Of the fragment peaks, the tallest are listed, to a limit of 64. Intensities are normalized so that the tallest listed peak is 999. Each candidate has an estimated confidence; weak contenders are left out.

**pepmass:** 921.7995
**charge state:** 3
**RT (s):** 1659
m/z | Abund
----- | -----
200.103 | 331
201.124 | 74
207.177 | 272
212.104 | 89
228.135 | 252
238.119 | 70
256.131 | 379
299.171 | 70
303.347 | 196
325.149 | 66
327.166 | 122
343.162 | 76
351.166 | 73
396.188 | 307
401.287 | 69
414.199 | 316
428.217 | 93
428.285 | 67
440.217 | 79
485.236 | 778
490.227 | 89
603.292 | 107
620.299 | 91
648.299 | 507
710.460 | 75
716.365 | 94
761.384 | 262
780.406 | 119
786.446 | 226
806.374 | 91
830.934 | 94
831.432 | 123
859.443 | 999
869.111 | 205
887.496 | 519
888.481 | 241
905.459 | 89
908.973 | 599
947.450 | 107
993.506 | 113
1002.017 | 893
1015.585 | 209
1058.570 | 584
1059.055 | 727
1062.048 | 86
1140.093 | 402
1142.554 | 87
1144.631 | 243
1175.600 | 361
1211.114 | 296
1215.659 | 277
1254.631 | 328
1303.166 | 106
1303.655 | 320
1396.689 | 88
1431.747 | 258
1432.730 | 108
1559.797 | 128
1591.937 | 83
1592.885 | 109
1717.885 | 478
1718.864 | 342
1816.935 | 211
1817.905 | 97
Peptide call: (+57.02)-TPSAAYLWVGTGASEAEKTGAQELLR (80%)
Observed mass: 2762.377 Da
Assigned peaks:
y3+ 401.287
y7+ 786.446
y8+ 887.496
y9+ 1015.585
y10+ 1144.631
y11+ 1215.659
y13+ 1431.747
y13++ 716.365
y15+ 1559.797
y15++ 780.406
y16++ 830.934
y17+ 1717.885
y17++ 859.443
y18+ 1816.935
y18++ 908.973
y19++ 1002.017
y20++ 1058.570
y21++ 1140.093
y22++ 1175.600
y23++ 1211.114
y24++ 1254.631
y25++ 1303.166
y25+++ 869.111
b2+ 256.131
b3+ 343.162
b4+ 414.199
b5+ 485.236
b6+ 648.299
b7+ 761.384
b8+ 947.450
y19-NH3++ 993.506
b2-H2O+ 238.119
b3-H2O+ 325.149
b4-H2O+ 396.188
a2+ 228.135
int(AQ) 200.103
int(PSAA) 327.166
int(PSAAY) 490.227
y16++ 13C 831.432

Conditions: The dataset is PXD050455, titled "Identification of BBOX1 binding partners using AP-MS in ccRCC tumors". organism=Homo sapiens. The sample: material: cell-derived xenograft tumor; extract: HA-agarose immunoprecipitate, tryptic digest. Proteins were digested with trypsin. The measurements used Q Exactive HF as the mass spectrometer and HCD for fragmentation.